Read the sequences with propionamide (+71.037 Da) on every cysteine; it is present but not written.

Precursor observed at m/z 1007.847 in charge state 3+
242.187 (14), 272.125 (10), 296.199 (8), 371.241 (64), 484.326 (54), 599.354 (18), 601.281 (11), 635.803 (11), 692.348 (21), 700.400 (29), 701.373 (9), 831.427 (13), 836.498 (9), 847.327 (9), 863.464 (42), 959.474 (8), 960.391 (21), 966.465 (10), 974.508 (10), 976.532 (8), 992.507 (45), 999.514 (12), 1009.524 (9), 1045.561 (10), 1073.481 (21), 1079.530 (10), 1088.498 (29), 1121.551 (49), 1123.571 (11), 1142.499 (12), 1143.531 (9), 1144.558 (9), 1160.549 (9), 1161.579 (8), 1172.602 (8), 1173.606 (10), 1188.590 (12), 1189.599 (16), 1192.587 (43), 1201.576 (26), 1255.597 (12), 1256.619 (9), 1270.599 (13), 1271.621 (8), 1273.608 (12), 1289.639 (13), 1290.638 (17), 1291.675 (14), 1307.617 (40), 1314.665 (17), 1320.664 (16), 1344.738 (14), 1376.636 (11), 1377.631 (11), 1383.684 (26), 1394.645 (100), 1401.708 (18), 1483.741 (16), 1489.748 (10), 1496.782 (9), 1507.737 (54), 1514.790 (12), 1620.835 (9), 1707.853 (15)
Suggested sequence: LKPECSTEELLSILSDAEEYTDLPVR, probability 99%
PTMs: only the fixed ones; Molecular formula: C131H213N31O48S; Intensity explained: 63%; Backbone bonds with an ion: 16 of 25; Protein match: Activating signal cointegrator 1 complex subunit 3 (ASCC3, Q8N3C0); Organism: Homo sapiens; Precursor neutral mass: 3020.519 Da; Residues the ladder does not order: L1-K2, P3-E9, P24-R26
Peak assignments:
242.187 14 b2
272.125 10 n/a
296.199 8 n/a
371.241 64 y3
484.326 54 y4
599.354 18 y5
601.281 11 n/a
635.803 11 n/a
692.348 21 b12-H2O 2+
700.400 29 y6
701.373 9 n/a
831.427 13 n/a
836.498 9 n/a
847.327 9 n/a
863.464 42 y7
959.474 8 n/a
960.391 21 n/a
966.465 10 n/a
974.508 10 y8-H2O
976.532 8 n/a
992.507 45 y8
999.514 12 n/a
1009.524 9 n/a
1045.561 10 n/a
1073.481 21 n/a
1079.530 10 n/a
1088.498 29 b9
1121.551 49 y9
1123.571 11 n/a
1142.499 12 n/a
1143.531 9 n/a
1144.558 9 n/a
1160.549 9 n/a
1161.579 8 n/a
1172.602 8 n/a
1173.606 10 n/a
1188.590 12 n/a
1189.599 16 n/a
1192.587 43 y10
1201.576 26 b10
1255.597 12 n/a
1256.619 9 n/a
1270.599 13 n/a
1271.621 8 n/a
1273.608 12 n/a
1289.639 13 n/a
1290.638 17 n/a
1291.675 14 n/a
1307.617 40 y11
1314.665 17 b11
1320.664 16 n/a
1344.738 14 n/a
1376.636 11 y12-H2O
1377.631 11 y12-NH3
1383.684 26 b12-H2O
1394.645 100 y12
1401.708 18 b12
1483.741 16 n/a
1489.748 10 n/a
1496.782 9 b13-H2O
1507.737 54 y13
1514.790 12 b13
1620.835 9 y14
1707.853 15 y15

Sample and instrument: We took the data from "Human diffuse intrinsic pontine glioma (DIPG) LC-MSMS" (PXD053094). Sample source (organism): Homo sapiens. Proteins were cut into peptides with trypsin. Data were collected with HCD fragmentation on Q Exactive HF.